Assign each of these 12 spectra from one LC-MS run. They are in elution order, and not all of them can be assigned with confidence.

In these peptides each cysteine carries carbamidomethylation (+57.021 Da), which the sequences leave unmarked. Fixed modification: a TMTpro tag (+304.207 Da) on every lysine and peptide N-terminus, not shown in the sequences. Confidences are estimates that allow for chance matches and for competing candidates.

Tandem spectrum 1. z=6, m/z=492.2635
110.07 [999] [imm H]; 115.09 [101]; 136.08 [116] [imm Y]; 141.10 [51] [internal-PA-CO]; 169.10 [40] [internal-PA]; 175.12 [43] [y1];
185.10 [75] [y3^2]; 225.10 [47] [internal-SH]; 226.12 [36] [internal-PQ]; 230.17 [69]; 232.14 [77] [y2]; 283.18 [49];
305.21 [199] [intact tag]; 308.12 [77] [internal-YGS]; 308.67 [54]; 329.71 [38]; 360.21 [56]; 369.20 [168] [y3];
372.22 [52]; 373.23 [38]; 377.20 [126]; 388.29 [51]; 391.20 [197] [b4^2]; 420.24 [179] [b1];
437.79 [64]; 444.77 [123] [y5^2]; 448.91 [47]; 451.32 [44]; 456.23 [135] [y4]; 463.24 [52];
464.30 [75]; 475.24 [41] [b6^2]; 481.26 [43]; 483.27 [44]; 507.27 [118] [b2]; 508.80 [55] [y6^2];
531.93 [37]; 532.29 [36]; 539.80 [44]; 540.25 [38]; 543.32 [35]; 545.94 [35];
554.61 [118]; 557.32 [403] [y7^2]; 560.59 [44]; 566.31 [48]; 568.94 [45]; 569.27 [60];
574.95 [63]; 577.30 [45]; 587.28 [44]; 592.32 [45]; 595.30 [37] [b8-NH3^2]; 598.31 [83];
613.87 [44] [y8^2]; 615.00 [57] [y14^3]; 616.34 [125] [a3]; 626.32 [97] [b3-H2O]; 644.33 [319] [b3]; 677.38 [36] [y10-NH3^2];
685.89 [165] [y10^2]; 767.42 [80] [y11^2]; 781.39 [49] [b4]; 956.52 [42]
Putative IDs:
1. DSHHPARTAHYGSLPQKSHGR with an M+1 precursor - strong
Chemical formula: C115[13C]14H201N39[15N]4O36; Theoretical neutral mass: 2946.5570 Da; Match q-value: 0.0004; Protein: Myelin basic protein (MBP, P02686); Location: 193-213; Order taken from the database: P5-A6, T8-H10, G12-S13

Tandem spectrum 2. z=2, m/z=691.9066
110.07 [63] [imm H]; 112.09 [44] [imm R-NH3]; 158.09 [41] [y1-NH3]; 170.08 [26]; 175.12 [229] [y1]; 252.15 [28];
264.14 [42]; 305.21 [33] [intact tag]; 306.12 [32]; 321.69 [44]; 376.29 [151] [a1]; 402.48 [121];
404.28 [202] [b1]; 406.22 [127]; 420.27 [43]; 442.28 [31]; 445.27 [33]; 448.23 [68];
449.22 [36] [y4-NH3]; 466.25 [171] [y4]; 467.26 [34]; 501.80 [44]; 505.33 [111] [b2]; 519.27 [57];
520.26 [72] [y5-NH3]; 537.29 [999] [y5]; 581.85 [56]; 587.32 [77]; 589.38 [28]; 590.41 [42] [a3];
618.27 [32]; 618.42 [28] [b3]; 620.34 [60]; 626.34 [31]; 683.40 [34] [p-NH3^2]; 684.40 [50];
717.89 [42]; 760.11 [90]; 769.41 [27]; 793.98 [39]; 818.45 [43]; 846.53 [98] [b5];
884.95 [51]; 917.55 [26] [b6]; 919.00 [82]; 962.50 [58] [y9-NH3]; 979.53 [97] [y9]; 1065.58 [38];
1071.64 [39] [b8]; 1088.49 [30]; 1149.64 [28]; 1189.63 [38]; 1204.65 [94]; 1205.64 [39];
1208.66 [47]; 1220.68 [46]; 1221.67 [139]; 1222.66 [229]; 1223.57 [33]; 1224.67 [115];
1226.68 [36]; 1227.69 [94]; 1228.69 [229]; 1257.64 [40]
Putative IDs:
1. VTIIDAPGHR - very strong
Chemical formula: C55[13C]7H104N16[15N]2O17; Theoretical neutral mass: 1381.8002 Da; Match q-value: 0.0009; Order taken from the database: I4-D5, P7-G8

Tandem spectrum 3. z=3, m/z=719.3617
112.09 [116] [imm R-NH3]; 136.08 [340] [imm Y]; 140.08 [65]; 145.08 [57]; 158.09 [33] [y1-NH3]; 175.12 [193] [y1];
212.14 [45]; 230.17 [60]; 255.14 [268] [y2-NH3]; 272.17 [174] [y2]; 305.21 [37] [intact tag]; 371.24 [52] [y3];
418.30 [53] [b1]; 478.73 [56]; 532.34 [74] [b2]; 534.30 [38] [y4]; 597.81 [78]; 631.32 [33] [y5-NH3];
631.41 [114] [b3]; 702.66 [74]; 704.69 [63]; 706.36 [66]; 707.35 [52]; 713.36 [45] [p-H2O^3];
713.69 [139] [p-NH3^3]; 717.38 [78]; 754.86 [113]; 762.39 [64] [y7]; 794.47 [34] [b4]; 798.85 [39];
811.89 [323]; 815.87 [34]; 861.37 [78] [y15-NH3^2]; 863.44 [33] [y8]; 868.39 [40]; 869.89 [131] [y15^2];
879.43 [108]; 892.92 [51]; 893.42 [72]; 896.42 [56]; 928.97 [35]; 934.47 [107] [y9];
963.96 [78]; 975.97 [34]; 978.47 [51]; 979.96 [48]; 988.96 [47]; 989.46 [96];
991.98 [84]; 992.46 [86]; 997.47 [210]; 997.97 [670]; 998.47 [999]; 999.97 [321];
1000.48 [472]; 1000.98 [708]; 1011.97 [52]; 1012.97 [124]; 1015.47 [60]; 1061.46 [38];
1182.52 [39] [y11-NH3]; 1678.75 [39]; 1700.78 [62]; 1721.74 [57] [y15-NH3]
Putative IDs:
1. INVYYNEATGGNYVPR + a sodium ion in place of a proton (+21.982 Da) (site open) - strong
Protein: Tubulin beta-4A chain (TUBB4A, P04350); Location: 47-62

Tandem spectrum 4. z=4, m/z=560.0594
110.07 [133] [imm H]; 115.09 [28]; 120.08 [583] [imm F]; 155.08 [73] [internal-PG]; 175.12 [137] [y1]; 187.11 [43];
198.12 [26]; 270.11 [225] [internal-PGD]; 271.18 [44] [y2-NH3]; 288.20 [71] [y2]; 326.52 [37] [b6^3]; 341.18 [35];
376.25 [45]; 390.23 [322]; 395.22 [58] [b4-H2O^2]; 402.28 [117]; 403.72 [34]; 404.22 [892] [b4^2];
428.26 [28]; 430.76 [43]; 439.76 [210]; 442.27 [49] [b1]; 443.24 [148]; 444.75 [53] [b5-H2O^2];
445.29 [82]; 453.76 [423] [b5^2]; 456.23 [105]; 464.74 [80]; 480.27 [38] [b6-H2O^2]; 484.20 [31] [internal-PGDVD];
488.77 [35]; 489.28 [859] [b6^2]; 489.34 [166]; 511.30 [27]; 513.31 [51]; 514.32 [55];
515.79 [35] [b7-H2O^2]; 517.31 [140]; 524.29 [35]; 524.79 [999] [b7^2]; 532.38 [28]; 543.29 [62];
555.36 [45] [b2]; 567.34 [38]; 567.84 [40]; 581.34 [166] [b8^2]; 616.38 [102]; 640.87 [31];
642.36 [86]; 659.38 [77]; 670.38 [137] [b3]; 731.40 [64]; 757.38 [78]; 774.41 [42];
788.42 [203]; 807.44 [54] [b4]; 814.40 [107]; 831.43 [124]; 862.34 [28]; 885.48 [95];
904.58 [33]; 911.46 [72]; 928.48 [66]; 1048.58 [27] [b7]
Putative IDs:
1. HLDHVAALFPGDVDRLR with an M+2 precursor - strong
Chemical formula: C94[13C]7H160N28[15N]2O27; Theoretical neutral mass: 2234.2245 Da; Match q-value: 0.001; Protein: Glycogen phosphorylase, brain form (PYGB, P11216); Location: 411-427; Order taken from the database: F9-R15

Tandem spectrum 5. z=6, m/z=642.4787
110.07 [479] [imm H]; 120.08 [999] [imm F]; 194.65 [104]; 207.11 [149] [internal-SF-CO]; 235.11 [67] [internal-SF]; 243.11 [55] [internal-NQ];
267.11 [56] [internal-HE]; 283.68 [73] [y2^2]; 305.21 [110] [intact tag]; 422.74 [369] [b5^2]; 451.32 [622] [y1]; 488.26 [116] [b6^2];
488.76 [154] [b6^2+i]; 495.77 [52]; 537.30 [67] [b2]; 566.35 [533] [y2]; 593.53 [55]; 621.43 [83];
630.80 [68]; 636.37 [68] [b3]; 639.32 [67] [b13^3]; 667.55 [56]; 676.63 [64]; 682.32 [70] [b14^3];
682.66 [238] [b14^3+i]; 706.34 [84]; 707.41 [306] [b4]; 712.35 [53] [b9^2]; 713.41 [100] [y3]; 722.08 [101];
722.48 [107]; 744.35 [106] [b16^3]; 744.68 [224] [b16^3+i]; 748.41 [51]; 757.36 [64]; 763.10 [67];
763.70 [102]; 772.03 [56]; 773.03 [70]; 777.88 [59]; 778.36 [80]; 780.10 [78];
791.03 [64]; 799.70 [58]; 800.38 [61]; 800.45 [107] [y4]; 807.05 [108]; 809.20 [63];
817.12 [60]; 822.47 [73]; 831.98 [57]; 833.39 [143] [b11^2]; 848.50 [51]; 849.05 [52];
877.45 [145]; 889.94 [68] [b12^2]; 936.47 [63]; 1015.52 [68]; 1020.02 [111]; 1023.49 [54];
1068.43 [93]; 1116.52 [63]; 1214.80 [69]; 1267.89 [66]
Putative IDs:
1. MTVAHMWFDNQIHEADTTENQSGVSFDK with an M+3 precursor - strong
Chemical formula: C155[13C]14H254N40[15N]4O54S2; Theoretical neutral mass: 3845.8275 Da; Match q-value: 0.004; Protein: Sodium/potassium-transporting ATPase subunit alpha-1 (ATP1A1, P05023); Location: 386-413; Order taken from the database: M1-T2, W7-D9, N10-Q11, A15-D16, T17-V24

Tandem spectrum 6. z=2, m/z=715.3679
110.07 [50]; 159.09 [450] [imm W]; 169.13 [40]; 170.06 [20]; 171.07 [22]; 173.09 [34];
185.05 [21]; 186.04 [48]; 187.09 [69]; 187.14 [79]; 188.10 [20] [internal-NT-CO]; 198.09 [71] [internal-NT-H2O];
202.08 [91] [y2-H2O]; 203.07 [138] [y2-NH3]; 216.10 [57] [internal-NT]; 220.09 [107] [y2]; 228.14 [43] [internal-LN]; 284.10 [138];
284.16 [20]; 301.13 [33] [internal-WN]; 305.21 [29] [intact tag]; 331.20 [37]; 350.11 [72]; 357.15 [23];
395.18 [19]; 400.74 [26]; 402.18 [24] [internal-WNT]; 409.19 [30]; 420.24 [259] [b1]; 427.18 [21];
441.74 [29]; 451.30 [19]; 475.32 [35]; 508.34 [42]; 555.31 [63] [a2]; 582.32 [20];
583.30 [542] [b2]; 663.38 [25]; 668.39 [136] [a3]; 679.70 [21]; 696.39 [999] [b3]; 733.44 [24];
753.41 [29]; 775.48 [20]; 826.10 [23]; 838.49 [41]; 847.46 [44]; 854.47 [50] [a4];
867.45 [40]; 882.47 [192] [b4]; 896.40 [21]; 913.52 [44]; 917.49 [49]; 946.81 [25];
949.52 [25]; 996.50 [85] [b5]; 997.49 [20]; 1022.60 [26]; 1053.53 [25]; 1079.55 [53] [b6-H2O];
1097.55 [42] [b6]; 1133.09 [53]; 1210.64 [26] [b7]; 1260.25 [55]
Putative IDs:
1. DYIWNTLNS - very strong
Chemical formula: C59[13C]7H97N13[15N]2O20; Theoretical neutral mass: 1428.7210 Da; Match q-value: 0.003; Protein: Citrate synthase, mitochondrial (CS, O75390); Location: 330-338; Order taken from the database: N8-S9

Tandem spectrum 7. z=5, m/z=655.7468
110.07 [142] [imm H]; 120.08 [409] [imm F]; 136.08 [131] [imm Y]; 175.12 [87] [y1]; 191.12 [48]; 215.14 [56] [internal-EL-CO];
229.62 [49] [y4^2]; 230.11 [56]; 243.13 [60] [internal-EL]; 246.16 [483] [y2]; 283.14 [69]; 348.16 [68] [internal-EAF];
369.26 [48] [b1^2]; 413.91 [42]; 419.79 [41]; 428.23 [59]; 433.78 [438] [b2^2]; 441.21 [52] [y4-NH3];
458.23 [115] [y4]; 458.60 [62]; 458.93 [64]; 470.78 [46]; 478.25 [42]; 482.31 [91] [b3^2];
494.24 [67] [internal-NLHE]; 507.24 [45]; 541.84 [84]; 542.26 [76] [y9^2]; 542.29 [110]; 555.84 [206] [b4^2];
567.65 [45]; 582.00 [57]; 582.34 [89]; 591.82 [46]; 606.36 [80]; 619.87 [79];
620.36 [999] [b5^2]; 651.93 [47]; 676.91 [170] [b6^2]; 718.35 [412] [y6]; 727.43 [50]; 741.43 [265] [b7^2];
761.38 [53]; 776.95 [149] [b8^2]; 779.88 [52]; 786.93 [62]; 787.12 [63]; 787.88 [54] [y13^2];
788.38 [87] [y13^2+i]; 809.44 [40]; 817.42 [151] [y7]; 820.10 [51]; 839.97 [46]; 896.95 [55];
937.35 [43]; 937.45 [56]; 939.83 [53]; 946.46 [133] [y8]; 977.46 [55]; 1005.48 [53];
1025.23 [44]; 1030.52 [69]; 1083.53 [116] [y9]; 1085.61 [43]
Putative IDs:
1. KEPFELEAFYTNLHEVPYPDAR with an M+1 precursor - very strong
Chemical formula: C140[13C]14H227N31[15N]4O43; Theoretical neutral mass: 3272.7003 Da; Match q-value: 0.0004; Protein: Heat shock 70 kDa protein 4L (HSPA4L, O95757); Location: 437-458; Order taken from the database: Y10-L13, P17-Y18, P19-D20

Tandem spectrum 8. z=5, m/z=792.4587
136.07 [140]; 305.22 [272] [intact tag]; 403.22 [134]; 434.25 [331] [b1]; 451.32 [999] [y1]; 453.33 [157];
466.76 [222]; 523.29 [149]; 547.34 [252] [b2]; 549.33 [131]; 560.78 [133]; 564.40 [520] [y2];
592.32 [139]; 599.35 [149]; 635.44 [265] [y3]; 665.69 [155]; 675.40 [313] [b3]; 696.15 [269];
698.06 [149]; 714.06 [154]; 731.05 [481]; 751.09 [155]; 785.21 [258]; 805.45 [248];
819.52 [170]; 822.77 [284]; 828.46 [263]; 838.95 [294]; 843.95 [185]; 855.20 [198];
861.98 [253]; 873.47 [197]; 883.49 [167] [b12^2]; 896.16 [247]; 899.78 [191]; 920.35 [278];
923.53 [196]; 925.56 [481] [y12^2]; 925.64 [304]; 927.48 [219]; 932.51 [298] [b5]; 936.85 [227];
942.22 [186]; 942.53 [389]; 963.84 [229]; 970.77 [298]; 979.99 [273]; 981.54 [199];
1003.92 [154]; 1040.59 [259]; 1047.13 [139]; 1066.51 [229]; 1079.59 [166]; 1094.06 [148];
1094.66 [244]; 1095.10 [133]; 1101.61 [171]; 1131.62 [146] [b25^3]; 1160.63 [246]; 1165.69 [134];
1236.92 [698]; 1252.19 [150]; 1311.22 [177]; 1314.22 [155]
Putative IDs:
1. ELQEQLARQ(deam)QVHVELDVAKPDLTAALK with an M+2 precursor - weak
2. ELQEQLARQQ(deam)VHVELDVAKPDLTAALK with an M+2 precursor - very weak

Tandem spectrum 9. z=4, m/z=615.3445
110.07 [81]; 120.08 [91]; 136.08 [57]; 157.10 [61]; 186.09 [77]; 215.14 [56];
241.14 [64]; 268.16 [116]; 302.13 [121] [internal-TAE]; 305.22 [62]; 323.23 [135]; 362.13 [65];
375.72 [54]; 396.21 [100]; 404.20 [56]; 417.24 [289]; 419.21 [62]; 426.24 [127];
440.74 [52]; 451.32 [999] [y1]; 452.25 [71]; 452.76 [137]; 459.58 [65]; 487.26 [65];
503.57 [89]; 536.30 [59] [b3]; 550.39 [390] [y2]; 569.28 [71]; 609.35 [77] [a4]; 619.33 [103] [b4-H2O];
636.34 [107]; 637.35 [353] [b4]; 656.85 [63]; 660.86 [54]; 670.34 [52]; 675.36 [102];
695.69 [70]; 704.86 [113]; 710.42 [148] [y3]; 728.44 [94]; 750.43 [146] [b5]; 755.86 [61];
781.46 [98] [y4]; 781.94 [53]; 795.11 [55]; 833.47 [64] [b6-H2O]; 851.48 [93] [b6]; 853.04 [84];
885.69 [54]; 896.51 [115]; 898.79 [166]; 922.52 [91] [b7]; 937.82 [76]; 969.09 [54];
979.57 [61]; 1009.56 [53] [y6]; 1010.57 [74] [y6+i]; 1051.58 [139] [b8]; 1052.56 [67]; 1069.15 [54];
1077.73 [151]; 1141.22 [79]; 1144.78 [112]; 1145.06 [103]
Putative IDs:
1. SGSTITAEIQGVIDACVK with an M+1 precursor - very strong
Chemical formula: C93[13C]14H183N23[15N]4O35S; Theoretical neutral mass: 2456.3442 Da; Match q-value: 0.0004; Protein: AP-3 complex subunit mu-2 (AP3M2, P53677); Location: 194-211; Order taken from the database: S1-S3, I9-V12, I13-D14

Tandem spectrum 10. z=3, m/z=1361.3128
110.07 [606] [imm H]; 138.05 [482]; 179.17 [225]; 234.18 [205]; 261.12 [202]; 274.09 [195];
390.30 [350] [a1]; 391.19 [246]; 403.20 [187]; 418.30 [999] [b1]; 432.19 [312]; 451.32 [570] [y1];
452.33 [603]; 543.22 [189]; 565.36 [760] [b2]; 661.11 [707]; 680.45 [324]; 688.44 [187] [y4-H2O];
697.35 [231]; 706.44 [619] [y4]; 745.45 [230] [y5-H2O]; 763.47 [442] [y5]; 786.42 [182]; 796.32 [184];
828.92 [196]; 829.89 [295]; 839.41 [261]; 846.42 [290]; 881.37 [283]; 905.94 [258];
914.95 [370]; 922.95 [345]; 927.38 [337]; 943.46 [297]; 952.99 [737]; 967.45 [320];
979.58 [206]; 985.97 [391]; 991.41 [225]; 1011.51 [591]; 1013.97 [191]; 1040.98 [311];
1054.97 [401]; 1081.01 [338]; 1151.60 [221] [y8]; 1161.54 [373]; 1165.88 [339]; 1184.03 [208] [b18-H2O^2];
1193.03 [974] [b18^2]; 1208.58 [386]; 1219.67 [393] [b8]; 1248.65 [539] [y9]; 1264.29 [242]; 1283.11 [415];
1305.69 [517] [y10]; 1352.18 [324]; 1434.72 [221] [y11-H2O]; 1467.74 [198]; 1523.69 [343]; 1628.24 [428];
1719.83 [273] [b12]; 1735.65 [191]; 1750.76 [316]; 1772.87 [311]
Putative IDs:
1. LFPNSLDQTDM(ox)HGDSEYNIMFGPDICGPGTK with an M+1 precursor - moderate

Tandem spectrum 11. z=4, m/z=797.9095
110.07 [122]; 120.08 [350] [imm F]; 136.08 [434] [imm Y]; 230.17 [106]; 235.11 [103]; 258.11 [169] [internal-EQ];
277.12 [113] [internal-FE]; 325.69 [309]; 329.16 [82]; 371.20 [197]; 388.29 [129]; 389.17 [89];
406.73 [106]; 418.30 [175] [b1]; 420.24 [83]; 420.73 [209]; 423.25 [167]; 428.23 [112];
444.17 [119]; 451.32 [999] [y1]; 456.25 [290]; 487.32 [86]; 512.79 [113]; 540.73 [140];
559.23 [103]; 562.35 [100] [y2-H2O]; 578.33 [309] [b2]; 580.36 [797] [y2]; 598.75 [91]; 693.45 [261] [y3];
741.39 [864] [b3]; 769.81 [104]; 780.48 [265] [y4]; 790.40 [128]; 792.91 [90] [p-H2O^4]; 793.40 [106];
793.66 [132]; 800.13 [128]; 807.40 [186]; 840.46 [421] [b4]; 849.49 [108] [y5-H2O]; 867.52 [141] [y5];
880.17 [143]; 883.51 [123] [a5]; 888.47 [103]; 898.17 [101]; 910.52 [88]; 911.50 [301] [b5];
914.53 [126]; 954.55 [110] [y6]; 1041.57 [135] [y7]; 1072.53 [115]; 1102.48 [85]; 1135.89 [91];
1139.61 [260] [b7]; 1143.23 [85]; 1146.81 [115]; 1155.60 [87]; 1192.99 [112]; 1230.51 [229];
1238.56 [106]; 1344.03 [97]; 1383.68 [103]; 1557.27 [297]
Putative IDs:
1. LCYVALDFEQEMATVASSSSLEK with an M+2 precursor - very strong
Chemical formula: C127[13C]14H226N28[15N]4O46S2; Theoretical neutral mass: 3185.6121 Da; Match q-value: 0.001; Protein: POTE ankyrin domain family member F (POTEF, A5A3E0); Location: 916-938; Order taken from the database: L6-D7, F8-A16

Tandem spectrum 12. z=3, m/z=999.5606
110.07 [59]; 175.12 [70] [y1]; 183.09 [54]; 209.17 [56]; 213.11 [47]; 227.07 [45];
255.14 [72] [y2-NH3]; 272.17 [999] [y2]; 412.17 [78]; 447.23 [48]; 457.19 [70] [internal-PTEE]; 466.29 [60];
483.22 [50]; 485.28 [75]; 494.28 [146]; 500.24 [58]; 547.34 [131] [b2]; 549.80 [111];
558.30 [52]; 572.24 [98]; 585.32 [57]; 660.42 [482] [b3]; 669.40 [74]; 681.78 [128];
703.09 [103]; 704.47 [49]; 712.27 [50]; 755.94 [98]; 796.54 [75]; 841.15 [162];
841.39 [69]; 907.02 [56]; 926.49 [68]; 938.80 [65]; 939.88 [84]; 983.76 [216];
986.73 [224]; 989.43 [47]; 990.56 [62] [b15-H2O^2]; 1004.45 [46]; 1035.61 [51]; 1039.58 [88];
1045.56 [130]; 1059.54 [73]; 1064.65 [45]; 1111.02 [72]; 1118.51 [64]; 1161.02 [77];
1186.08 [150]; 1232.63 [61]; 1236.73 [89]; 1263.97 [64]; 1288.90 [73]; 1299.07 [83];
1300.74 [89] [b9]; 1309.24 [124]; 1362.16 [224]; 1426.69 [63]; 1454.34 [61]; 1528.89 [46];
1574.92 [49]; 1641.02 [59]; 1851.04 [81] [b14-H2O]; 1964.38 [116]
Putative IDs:
1. ELIPTEEALRLLDAQ(deam)LATGGIVDPR with an M+1 precursor - weak
2. ELIPTEEALRLLDAQLATGGIVDPR with an M+2 precursor - very weak

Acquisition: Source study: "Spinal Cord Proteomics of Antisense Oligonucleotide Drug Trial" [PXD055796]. The sample was taken from Homo sapiens. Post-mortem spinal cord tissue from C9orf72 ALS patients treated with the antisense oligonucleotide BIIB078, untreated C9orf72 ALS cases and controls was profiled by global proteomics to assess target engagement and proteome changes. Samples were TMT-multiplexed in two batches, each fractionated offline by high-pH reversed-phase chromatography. Digestion: trypsin. Instrument: Orbitrap Astral; fragmentation: HCD.